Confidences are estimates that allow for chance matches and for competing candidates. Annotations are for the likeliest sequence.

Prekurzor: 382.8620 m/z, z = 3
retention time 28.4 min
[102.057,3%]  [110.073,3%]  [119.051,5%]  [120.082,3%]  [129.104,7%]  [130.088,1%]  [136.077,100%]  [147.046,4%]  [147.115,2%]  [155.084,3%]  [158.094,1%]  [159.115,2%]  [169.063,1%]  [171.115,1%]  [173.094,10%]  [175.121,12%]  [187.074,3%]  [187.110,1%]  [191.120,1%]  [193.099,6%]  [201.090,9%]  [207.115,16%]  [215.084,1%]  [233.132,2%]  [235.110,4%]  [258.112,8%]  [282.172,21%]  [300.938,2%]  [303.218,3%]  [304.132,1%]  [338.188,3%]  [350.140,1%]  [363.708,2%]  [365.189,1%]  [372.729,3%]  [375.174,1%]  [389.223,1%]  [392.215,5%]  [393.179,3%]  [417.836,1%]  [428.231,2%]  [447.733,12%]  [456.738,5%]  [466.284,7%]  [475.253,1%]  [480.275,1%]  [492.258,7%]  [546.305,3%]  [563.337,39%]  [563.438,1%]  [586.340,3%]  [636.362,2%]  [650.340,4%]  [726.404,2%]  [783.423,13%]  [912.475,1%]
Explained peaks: 175.121: y_1 +R; 303.218: y_2 +K; 466.284: y_3 +Y; 563.337: y_4 +P; 282.172: y_4^2; 726.404: y_5 +Y; 363.708: y_5^2; 783.423: y_6 +G; 392.215: y_6^2; 912.475: y_7 +E; 456.738: y_7^2; 492.258: y_8^2 +A; 235.110: b_2 +YA; 158.094: y_1-17; 546.305: y_4-17; 447.733: y_7-18^2; 207.115: a_2; 169.063: int(EG-18); 173.094: int(AE-28); 187.074: int(EG); 201.090: int(AE); 258.112: int(AEG); 350.140: int(EGY); 389.223: int(PYK); 102.057: immonium E; 136.077: immonium Y
Proposed peptide: YAEGYPYKR
Confidence: 0.99
Formula: C54H75N13O15; Mass error: +11.9 ppm; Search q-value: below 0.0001; Measured neutral mass: 1145.564 Da; Order not shown by the fragments: none

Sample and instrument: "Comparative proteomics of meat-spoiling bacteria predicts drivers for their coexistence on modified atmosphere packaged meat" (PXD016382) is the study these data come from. Sample details: material: bacterial cells; medium: meat simulation medium; time: exponential growth phase. Proteins were digested with trypsin. The instrument in this experiment was Q Exactive HF-X; ions were fragmented by HCD.